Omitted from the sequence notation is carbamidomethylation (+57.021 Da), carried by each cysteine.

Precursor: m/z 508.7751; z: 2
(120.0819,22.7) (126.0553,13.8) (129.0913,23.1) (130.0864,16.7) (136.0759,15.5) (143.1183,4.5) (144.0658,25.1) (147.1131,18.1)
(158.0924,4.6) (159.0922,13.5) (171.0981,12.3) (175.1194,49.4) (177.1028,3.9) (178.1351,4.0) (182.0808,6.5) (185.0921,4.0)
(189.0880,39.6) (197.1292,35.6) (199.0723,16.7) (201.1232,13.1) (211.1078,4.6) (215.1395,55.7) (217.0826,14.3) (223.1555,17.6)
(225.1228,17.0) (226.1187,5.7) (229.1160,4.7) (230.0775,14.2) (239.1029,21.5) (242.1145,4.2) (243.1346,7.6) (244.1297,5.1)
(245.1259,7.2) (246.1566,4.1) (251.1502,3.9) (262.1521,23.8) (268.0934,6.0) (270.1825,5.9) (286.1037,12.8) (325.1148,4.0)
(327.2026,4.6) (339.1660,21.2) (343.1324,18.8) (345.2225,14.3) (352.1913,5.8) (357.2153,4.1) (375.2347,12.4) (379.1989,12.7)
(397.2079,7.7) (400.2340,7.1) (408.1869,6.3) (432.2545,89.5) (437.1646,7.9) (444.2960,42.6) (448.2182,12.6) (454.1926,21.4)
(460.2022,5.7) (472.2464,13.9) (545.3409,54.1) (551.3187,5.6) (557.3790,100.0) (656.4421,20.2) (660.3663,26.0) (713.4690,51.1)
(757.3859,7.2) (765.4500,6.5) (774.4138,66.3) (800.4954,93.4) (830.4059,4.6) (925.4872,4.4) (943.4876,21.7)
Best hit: ELNDLGISR [firm]
Calculated mass: 1015.5298 Da | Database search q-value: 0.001 | Protein match: YjiS-like domain-containing protein (BruAb1_0907, Q57DL2) | Position in protein: 27-35 | Protein's organism: Brucella abortus
Annotated peaks: y4 at 432.2545; y7 at 774.4138; a2 at 215.1395; y5 at 545.3409; y1 at 175.1194; y6 at 660.3663; y2 at 262.1521; b4-H2O at 454.1926; b3-H2O at 339.1660; b2-H2O at 225.1228; y7-NH3(2+) at 379.1989; y3 at 375.2347; b2 at 243.1346; y2-NH3 at 245.1259; y7-NH3 at 757.3859; y1-NH3 at 158.0924
Looks chimeric with: DTSGVLVVAR, 2+, precursor 508.79. Ions: b2 at 217.0826; y2 at 246.1566; y3 at 345.2225; y4 at 444.2960; b5 at 460.2022; y5 at 557.3790; y6 at 656.4421; y7 at 713.4690; y8 at 800.4954

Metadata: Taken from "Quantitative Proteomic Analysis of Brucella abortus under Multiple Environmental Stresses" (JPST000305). The biological material was derived from Brucella abortus. Digest: trypsin. Measured on Q Exactive.